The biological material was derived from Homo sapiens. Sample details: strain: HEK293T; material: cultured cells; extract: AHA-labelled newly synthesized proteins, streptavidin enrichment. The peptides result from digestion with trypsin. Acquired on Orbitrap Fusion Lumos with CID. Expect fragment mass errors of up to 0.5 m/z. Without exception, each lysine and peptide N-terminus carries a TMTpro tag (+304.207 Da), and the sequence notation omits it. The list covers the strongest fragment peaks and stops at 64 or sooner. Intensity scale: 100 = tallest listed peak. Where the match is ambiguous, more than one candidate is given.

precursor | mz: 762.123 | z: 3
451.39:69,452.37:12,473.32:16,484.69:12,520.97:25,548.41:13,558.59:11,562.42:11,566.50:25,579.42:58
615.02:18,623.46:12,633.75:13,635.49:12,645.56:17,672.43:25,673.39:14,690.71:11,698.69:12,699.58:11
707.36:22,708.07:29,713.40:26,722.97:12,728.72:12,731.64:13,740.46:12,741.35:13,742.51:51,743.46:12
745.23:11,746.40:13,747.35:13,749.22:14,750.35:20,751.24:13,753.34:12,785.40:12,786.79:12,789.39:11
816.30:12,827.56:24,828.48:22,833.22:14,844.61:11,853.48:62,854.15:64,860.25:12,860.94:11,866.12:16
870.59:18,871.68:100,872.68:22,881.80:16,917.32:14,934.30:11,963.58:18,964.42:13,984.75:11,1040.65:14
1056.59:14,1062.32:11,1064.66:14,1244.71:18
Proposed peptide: VLGALLPFLDAQYQK
Confidence: 99%
Modifications: only the fixed ones; Chemical formula: C96[13C]14H176N20[15N]4O27; Share of listed intensity explained: 41%; Source protein: E3 ubiquitin-protein ligase RNF213 (RNF213, Q63HN8); Species: Homo sapiens; Residues whose order the peaks leave open: V1-A4, P7-F8
Ion assignments:
b6 871.68
y1 451.39
b13++ 853.48
y2 579.42
y3 742.51
b10++ 672.43
y9++ 707.36
b6 isotope 872.68
y4 870.59
b9++ 615.02
b4 645.56
y6 1056.59
y3 isotope 743.46
y1 isotope 452.37
y2-NH3 562.42
b8++ 558.59